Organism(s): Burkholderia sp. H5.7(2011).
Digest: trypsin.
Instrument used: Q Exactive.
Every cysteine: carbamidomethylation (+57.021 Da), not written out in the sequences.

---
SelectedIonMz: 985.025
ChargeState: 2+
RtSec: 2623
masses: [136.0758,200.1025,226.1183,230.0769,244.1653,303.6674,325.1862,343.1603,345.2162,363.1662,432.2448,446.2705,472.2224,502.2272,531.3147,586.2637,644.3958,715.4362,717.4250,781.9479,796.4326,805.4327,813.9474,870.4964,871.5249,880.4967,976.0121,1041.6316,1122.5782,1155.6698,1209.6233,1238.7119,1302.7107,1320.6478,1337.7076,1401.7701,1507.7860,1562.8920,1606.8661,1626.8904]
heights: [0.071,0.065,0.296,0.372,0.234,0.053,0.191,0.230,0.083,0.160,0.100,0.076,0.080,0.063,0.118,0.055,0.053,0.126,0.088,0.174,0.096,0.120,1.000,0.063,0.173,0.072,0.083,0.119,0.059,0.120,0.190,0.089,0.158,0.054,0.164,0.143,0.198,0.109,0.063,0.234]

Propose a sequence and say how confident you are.
1. NDIPQVM[Oxidation]NGLGVAIVSTPK - 99%

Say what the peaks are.
813.9474 y16++; 230.0769 b2; 226.1183 internal PQ; 244.1653 y2; 1626.8904 y16; 343.1603 b3; 325.1862 internal PQV; 781.9479 y16-CH4SO++; 871.5249 y9; 1302.7107 y13; 1401.7701 y14; 715.4362 y7; 805.4327 y16-NH3++; 1155.6698 y12; 1041.6316 y11; 531.3147 y5; 1562.8920 y16-CH4SO; 432.2448 y4; 1238.7119 y13-CH4SO; 345.2162 y3; 976.0121 precursor-H2O++; 472.2224 internal PQVM[Oxidation]; 870.4964 y17++; 586.2637 internal PQVM[Oxidation]N; 644.3958 y6
Apparently also in the isolation window: QAYVGLDSDRFGTLTLGR [z=2] - 200.1025 b2; 363.1662 b3; 446.2705 y4; 717.4250 y7; 1507.7860 y14